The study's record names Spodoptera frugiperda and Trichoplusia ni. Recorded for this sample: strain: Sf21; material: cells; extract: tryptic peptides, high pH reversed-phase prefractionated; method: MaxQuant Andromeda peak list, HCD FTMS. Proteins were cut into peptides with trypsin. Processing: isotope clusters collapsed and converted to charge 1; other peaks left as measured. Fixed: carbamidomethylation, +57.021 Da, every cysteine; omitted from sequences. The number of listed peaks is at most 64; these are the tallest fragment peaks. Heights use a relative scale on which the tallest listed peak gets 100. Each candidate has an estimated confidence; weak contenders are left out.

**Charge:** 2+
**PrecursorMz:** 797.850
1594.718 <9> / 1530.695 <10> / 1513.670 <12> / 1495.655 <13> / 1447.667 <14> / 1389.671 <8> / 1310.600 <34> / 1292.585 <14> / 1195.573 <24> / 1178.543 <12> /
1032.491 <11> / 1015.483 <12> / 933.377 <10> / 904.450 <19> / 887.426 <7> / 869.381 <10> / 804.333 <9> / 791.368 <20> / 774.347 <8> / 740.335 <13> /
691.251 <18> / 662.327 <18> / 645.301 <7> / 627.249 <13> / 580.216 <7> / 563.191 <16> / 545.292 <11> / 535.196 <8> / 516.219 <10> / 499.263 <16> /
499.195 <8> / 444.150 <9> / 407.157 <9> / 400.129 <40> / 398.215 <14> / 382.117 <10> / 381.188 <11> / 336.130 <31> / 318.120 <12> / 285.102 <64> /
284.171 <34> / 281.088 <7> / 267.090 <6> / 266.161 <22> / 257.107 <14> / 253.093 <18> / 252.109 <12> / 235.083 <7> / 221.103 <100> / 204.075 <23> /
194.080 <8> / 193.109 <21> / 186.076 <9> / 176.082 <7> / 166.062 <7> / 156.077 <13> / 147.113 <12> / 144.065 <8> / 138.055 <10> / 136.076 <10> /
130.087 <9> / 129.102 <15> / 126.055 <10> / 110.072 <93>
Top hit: M[Oxidation]HDYQIEYTNHK
Chance of being right: 0.99
Calculated monoisotopic mass: 1593.6882 Da
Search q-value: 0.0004
Fragment annotation:
221.103  b2-CH4SO+
110.072  imm H
285.102  b2+
400.129  b3+
1310.600  y10+
284.171  y2+
336.130  b3-CH4SO+
1195.573  y9+
266.161  y2-H2O+
791.368  y6+
904.450  y7+
662.327  y5+
253.093  int HD
691.251  b5+
499.263  y4+
563.191  b4+
129.102  y1-H2O+
1292.585  y10-H2O+
1447.667  y11+
257.107  a2+
398.215  y3+
627.249  b5-CH4SO+
740.335  b6-CH4SO+
1015.483  y8-NH3+
1178.543  y9-NH3+
147.113  y1+
252.109  int NH
381.188  y3-NH3+
136.076  imm Y
933.377  b7+
869.381  b7-CH4SO+
382.117  b3-H2O+
516.219  int YTNH
130.087  y1-NH3+
804.333  b6+
407.157  int DYQ
774.347  y6-NH3+
499.195  b4-CH4SO+
535.196  a4+
645.301  y5-NH3+
887.426  y7-NH3+
267.090  b2-H2O+